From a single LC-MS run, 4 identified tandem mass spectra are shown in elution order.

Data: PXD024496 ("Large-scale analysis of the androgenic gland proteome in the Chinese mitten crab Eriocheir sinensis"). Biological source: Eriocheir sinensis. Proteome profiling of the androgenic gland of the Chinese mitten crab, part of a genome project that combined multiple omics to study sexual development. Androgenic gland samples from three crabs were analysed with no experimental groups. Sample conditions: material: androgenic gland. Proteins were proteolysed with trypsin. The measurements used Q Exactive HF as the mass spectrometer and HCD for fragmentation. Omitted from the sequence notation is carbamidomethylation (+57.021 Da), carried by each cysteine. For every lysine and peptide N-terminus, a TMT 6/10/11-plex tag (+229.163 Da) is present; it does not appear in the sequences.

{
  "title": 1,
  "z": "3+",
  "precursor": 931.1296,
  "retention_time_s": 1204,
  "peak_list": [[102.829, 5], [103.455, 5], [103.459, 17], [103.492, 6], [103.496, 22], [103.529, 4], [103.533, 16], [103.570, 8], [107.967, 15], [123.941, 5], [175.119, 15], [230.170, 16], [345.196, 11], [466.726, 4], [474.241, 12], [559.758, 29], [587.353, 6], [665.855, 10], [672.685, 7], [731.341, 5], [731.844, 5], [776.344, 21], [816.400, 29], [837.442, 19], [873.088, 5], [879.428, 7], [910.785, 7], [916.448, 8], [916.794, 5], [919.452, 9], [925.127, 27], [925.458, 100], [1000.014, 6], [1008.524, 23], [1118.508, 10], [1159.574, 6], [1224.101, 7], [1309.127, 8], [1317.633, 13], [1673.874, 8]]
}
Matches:
#1 DNAMDRADTLEQQNKEANNR | fairly confident, 90%
Modified residues: only the fixed ones; From protein: Tropomyosin (A4URH3)
Marked peaks:
- y1, 175.119
- cleaved tag, 230.170
- b1, 345.196
- b6^2+, 466.726
- y4, 474.241
- b8^2+, 559.758
- y9^2+, 665.855
- b11^2+, 731.341
- b11^2+ isotope, 731.844
- b5, 776.344
- y19^3+, 816.400
- y12^2+, 837.442
- parent-H2O^3+, 925.127
- parent-NH3^3+, 925.458
- y15-NH3^2+, 1000.014
- y15^2+, 1008.524
- b8, 1118.508
- b16^2+, 1159.574
- y19^2+, 1224.101
- b19^2+, 1309.127
- y12, 1673.874

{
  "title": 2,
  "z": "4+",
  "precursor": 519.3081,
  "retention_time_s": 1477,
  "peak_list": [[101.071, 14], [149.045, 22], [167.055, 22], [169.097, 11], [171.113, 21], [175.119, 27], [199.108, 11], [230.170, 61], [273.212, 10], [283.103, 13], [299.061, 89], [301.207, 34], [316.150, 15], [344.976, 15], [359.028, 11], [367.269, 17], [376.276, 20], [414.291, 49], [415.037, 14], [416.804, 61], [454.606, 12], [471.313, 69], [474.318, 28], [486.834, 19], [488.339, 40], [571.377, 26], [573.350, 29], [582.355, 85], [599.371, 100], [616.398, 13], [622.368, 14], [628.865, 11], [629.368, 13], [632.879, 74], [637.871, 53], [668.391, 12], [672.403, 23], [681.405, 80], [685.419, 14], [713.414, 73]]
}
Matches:
#1 ALGQNPTESDVKK | confident, 99%
Modified residues: only the fixed ones; From protein: Myosin essential light chain (I6LKT3)
Marked peaks:
- imm. Q, 101.071
- int(LG), 171.113
- int(PT), 199.108
- cleaved tag, 230.170
- a1, 273.212
- b1, 301.207
- y2^2+, 367.269
- y1, 376.276
- b2, 414.291
- y3^2+, 416.804
- y8^3+, 454.606
- b3, 471.313
- y4^2+, 474.318
- a4, 571.377
- y6-H2O^2+, 573.350
- y6^2+, 582.355
- b4, 599.371
- y7^2+, 632.879
- y8-H2O^2+, 672.403
- y8^2+, 681.405
- a5, 685.419
- b5, 713.414

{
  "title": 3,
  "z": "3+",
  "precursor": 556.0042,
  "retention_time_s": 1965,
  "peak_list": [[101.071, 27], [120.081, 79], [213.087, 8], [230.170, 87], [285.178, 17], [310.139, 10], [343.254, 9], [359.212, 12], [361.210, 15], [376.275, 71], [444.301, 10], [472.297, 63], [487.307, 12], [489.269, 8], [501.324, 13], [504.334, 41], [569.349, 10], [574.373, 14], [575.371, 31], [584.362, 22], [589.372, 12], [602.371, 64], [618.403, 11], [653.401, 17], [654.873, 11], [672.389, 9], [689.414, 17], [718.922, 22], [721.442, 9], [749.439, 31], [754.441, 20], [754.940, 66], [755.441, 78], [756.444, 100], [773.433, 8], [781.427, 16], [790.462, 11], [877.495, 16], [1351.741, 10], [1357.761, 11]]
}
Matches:
#1 MQAMKLEK | fairly confident, 90%
Modified residues: only the fixed ones; From protein: Tropomyosin (A4URH3)
Marked peaks:
- imm. Q, 101.071
- cleaved tag, 230.170
- b1, 361.210
- y1, 376.275
- y2-H2O, 487.307
- b2, 489.269
- y6^2+, 589.372
- y3, 618.403
- y7^2+, 653.401

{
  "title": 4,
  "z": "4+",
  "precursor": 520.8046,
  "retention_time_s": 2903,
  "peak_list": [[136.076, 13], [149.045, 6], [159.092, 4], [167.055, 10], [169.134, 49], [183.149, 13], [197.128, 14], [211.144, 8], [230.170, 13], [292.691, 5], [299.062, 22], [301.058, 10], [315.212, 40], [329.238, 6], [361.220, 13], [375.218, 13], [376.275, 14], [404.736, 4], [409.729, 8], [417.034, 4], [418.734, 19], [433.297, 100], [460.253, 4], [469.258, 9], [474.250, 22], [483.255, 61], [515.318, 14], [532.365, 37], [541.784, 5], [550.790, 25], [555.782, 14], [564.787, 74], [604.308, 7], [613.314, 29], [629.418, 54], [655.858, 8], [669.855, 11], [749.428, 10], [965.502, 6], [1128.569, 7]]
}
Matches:
#1 VWPHSEYPLIPVGK | confident, 99%
Modified residues: only the fixed ones; From protein: Catalase (I6LKQ4)
Marked peaks:
- imm. Y, 136.076
- imm. W, 159.092
- int(PV-CO), 169.134
- int(PL-CO), 183.149
- int(PV), 197.128
- int(PL), 211.144
- cleaved tag, 230.170
- y4^2+, 315.212
- b1, 329.238
- b4^2+, 375.218
- y1, 376.275
- b5-H2O^2+, 409.729
- b5^2+, 418.734
- y2, 433.297
- b6-H2O^2+, 474.250
- b6^2+, 483.255
- b2, 515.318
- y3, 532.365
- b7-H2O^2+, 555.782
- b7^2+, 564.787
- b8-H2O^2+, 604.308
- b8^2+, 613.314
- y4, 629.418
- b9^2+, 669.855
- b4, 749.428
- b6, 965.502
- b7, 1128.569